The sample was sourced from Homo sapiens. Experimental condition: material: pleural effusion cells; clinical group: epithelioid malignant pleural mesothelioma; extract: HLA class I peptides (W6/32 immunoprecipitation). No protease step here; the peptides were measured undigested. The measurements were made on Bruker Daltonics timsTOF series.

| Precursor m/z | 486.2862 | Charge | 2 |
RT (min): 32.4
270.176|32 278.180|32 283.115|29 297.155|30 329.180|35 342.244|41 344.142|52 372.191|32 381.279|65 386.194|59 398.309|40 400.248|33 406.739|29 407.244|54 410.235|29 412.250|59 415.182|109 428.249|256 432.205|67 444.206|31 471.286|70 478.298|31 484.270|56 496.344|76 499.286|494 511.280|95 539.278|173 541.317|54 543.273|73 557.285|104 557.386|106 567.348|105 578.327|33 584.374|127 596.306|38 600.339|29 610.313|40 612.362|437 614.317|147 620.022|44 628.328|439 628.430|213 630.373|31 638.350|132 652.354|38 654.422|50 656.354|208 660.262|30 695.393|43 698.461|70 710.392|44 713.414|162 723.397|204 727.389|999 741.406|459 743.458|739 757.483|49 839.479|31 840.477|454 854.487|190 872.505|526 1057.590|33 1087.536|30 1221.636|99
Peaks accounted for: 557.39 -> y5 | 628.43 -> y6 +A | 743.46 -> y7 +D | 872.51 -> y8 +E | 344.14 -> b3 +VED | 415.18 -> b4 +A | 543.27 -> b5 +K | 656.35 -> b6 +I | 727.39 -> b7 +A | 840.48 -> b8 +I | 854.49 -> y8-H2O | 428.25 -> y8-NH3++ | 638.35 -> b6-H2O | 444.21 -> internal-EDAK
Top candidate: VEDAKIAIL, almost certain, 99%
Formula: C44H78N10O14 | Calculated monoisotopic mass: 970.5699 Da | Precursor mass error: -12.4 ppm | Matched intensity: 47% | Bonds covered: 8 of 8 | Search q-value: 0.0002 | Observed mass: 970.558 Da | Order not shown by the fragments: none